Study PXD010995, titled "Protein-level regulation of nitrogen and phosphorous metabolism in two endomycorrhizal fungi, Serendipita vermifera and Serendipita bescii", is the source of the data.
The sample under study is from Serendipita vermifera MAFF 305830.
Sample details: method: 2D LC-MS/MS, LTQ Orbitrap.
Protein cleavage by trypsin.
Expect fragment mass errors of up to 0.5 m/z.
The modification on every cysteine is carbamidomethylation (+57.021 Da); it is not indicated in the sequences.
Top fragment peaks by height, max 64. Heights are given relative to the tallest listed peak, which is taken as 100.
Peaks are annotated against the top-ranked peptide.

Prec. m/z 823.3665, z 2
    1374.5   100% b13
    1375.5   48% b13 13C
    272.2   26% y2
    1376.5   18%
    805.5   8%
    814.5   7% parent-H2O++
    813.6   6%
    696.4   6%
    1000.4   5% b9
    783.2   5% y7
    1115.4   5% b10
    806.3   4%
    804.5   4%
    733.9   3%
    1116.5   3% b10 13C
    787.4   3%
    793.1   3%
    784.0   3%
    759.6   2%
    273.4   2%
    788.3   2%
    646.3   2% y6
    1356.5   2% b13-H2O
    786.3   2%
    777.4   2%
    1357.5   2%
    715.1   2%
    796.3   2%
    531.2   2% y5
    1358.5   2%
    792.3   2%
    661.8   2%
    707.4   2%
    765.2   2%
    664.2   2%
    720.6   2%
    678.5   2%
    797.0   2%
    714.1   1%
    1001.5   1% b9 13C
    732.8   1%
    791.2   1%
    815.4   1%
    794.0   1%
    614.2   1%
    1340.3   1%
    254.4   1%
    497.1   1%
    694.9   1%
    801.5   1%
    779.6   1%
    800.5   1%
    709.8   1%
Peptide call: LNEQGLAHDDGSDPR plus a sodium ion in place of a proton (+21.982 Da), site not determined - 40%
Measured neutral mass: 1644.718 Da